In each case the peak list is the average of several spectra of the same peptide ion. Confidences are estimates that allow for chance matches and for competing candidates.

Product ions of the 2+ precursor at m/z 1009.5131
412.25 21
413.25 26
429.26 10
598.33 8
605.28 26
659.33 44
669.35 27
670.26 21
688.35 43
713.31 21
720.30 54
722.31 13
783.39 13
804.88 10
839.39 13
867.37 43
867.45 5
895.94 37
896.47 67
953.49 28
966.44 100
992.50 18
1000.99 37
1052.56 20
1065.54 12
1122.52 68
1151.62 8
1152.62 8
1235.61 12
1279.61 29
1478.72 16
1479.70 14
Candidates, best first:
1. GAVLAQGADLGVVFDTDVDR (prob. 99%)
Formula: C87H140N24O31
Calculated monoisotopic mass: 2017.0116 Da
Backbone bonds with an ion: 10 of 19
Assigned peaks:
- 966.44: y8
- 1122.52: y10
- 896.47: b10
- 720.30: y6
- 867.37: y7
- 895.94: y17(2+)
- 1000.99: precursor-NH3(2+)
- 953.49: b11
- 605.28: y5
- 412.25: b5
- 1052.56: b12
- 783.39: b9
- 839.39: y16(2+)
- 1235.61: y11
- 1152.62: b13 13C
- 1151.62: b13

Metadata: Species sampled: Zea mays. Fragmentation | CID.